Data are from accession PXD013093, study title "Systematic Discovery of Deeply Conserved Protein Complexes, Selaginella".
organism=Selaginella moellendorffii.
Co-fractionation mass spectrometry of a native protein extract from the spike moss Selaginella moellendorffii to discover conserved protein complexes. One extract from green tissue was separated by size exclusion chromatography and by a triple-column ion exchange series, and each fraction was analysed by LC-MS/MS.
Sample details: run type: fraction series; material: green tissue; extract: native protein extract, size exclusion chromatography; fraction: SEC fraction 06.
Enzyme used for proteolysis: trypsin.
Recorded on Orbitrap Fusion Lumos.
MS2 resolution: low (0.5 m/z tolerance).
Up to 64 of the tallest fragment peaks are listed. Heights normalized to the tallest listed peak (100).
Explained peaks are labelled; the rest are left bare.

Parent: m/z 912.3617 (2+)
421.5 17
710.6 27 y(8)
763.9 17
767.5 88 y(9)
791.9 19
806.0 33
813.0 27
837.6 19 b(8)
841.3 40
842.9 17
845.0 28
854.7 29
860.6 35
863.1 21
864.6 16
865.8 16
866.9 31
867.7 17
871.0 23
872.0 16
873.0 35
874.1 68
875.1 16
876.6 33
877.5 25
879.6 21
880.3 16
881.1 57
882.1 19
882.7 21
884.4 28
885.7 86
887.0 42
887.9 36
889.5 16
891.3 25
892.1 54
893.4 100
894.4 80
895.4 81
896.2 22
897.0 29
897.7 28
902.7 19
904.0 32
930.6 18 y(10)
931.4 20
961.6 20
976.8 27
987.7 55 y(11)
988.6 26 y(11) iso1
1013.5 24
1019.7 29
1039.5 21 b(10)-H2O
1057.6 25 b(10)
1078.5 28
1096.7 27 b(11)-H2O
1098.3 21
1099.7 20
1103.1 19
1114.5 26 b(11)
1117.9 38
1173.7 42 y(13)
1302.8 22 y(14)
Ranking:
1. YGGDEEGEGYGGGGYGSGR: probable, 90%
PTMs: none; Chemical formula: C75H102N22O32; Calculated monoisotopic mass: 1822.7030 Da; Matched intensity: 20%; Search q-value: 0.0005; Order taken from the database: Y1-E5, G7-E8, G12-R19